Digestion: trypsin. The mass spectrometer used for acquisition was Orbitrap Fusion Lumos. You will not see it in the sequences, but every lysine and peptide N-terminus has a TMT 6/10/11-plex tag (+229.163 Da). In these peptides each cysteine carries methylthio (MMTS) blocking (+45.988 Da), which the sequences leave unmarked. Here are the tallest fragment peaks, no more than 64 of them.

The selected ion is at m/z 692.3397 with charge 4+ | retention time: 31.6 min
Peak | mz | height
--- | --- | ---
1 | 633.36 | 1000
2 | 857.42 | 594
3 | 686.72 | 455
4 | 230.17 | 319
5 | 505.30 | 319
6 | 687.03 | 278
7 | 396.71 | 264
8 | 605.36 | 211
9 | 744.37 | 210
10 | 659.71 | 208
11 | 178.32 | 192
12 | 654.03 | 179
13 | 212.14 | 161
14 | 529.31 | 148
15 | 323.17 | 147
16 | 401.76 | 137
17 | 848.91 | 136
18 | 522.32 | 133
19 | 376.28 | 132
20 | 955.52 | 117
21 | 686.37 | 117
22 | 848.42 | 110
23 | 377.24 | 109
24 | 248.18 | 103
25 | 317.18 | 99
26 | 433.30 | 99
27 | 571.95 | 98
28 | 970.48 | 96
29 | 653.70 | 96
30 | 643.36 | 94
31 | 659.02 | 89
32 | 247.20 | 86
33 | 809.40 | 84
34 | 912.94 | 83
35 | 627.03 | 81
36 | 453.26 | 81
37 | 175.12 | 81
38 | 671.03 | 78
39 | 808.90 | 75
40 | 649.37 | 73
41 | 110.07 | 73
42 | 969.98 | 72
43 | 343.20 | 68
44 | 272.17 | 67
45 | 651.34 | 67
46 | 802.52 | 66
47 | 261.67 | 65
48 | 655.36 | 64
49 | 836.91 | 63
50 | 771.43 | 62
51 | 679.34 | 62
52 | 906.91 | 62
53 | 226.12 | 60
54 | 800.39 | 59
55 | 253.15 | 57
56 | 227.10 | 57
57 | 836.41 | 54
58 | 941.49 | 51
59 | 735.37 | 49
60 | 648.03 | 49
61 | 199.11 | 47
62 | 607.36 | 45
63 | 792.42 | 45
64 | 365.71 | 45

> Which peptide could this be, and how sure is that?
1) FQQPPQPEGEEDAS(ph)DGGRKR, 99%

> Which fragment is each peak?
m/z 175.12: y(1)
m/z 802.52: y(5)
m/z 401.76: y(5)++
m/z 377.24: b(1)
m/z 505.30: b(2)
m/z 633.36: b(3)
m/z 955.52: b(6)
m/z 529.31: y(8)-H3PO4++
m/z 651.34: y(10)-H3PO4++
m/z 744.37: y(12)-H3PO4++
m/z 808.90: y(13)-H3PO4++
m/z 857.42: y(14)-H3PO4++
m/z 969.98: y(16)-H3PO4++
m/z 605.36: a(3)
m/z 323.17: internal QPP
m/z 230.17: tag ion
m/z 809.40: y(13)-H3PO4++ isotope
m/z 970.48: y(16)-H3PO4++ isotope